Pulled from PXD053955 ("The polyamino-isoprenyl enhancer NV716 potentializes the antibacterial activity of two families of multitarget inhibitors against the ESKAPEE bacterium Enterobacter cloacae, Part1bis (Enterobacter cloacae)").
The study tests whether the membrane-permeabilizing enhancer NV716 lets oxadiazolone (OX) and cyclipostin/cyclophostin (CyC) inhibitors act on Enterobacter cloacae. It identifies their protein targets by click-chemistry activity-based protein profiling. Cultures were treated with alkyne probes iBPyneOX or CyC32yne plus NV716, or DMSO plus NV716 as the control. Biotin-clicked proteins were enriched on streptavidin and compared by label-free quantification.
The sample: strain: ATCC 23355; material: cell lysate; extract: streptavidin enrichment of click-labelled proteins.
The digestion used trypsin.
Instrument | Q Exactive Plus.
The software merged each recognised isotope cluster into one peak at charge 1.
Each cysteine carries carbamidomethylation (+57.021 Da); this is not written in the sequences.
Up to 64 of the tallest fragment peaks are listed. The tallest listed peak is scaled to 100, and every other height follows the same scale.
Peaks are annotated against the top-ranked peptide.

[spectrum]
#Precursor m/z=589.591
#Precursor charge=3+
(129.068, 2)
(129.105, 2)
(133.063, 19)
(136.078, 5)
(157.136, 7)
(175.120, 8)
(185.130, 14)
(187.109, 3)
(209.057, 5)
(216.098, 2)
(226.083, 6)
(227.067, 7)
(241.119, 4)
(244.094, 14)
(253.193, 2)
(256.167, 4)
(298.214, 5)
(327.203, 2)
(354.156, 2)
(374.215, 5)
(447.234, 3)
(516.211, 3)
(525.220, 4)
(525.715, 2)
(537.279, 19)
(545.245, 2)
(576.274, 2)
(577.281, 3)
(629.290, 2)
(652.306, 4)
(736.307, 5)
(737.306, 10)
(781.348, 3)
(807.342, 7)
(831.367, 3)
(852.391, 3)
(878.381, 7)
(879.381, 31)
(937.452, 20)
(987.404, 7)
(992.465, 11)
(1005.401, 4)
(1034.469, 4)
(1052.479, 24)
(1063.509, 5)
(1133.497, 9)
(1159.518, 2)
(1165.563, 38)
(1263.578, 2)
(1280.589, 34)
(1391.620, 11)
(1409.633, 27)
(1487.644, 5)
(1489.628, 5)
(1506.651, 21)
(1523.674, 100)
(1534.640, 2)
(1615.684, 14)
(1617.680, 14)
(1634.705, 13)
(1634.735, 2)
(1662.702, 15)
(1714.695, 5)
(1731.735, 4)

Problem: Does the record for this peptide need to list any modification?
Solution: Negative.

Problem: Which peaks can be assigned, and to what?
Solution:
175.120  y1+
374.215  y3+
537.279  y4+
652.306  y5+
781.348  y6+
937.452  y7+
1052.479  y8+
1165.563  y9+
1280.589  y10+
1409.633  y11+
1523.674  y12+
244.094  b2+
1034.469  y8-H2O+
1391.620  y11-H2O+
1506.651  y12-NH3+
1634.705  y13-NH3+
226.083  b2-H2O+
227.067  b2-NH3+
216.098  a2+
516.211  int. DRED
136.078  immonium Y

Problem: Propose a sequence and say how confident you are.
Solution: DQNEDIDREDYAQR, probability 99%

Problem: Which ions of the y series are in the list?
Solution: y1, y3, y4, y5, y6, y7, y8, y9, y10, y11 and y12.

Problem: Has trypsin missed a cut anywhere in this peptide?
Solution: The peptide has 1, after R8.

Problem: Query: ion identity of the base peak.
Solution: The signal at m/z 1523.674 corresponds to y12+, namely the last 12 residues (NEDIDREDYAQR), charge 1+.